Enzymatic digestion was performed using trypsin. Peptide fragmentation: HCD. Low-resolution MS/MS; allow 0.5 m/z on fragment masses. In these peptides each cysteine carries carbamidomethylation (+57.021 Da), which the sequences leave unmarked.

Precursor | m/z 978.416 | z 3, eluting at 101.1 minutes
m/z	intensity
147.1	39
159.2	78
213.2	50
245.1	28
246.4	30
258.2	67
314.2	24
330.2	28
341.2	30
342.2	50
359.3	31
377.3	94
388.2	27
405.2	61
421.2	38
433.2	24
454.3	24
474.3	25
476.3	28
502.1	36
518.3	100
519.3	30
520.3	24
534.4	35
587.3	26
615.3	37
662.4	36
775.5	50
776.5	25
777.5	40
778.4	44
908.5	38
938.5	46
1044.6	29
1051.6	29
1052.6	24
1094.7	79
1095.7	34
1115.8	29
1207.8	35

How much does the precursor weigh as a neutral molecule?
Applying (m/z − 1.00728) × 3 yields 2932.226 Da.

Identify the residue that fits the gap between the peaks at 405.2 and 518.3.
The interval measures 113.1 and matches leucine or isoleucine (L/I), residue mass 113.1.

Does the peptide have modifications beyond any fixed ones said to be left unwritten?
Yes, the peptide is modified: oxidation on M3.

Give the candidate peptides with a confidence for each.
CPM(ox)IPCYISSPDECLWMDWVTEK
Certainty: 98%

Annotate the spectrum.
[(147.1, "y1"), (159.2, "imm W"), (258.2, "b2"), (377.3, "y3"), (388.2, "b6^2+ or b3-NH3"), (405.2, "b3"), (476.3, "y4"), (518.3, "b4"), (519.3, "b4 isotope"), (587.3, "a5"), (615.3, "b5"), (662.4, "y5"), (775.5, "b6"), (776.5, "b6 isotope"), (777.5, "y6"), (908.5, "y7"), (938.5, "b7"), (1051.6, "b8"), (1052.6, "b8 isotope"), (1094.7, "y8"), (1095.7, "y8 isotope"), (1207.8, "y9")]

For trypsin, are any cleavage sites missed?
The peptide contains none.

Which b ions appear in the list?
b2, b3, b4, b5, b6, b7 and b8.

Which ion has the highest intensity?
The peak at m/z 518.3 is b4: the first 4 residues (CPMI), charge 1+.